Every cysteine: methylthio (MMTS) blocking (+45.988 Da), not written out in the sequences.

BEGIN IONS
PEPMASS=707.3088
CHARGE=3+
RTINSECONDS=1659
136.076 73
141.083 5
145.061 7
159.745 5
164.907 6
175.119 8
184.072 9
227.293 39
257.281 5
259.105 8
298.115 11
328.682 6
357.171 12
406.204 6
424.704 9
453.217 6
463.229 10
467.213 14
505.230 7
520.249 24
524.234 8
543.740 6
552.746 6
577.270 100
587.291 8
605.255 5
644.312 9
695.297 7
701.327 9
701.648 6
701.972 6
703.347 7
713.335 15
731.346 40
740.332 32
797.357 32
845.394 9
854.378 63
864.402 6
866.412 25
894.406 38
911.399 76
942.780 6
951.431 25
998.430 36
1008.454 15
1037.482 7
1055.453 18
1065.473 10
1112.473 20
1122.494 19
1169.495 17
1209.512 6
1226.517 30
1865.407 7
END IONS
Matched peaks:
imm(Y) 136.076
b_2 145.061
y_1 175.119
int(GGSG) 259.105
b_9-H2O(2+) 357.171
y_4 406.204
y_5 463.229
b_11-H2O(2+) 467.213
y_6 520.249
b_13-H2O(2+) 524.234
b_14-H2O(2+) 552.746
y_7 577.270
b_7 587.291
b_8 644.312
y_17(2+) 695.297
a_9 703.347
b_9-H2O 713.335
b_9 731.346
y_8 740.332
y_9 797.357
y_10 854.378
a_10 866.412
b_10 894.406
y_11 911.399
b_11 951.431
y_12 998.430
b_12 1008.454
a_13 1037.482
y_13 1055.453
b_13 1065.473
y_14 1112.473
b_14 1122.494
y_15 1169.495
y_16 1226.517
Assignment: GSR[Dimethyl]GGSGGSYGGGGSGGGYGGGSGSR
Confidence: medium, 80%
Other contenders: other [very low, 20%]

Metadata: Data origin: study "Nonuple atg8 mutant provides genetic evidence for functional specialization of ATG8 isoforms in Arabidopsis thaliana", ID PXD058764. The sample was taken from Arabidopsis thaliana. Experimental condition: strain: Col-0; material: seedlings, 7-day-old; extract: streptavidin pull-down of biotinylated proteins, on-bead trypsin digest. Proteins were cut into peptides with trypsin. Instrument = Orbitrap Exploris 480; fragmentation = HCD.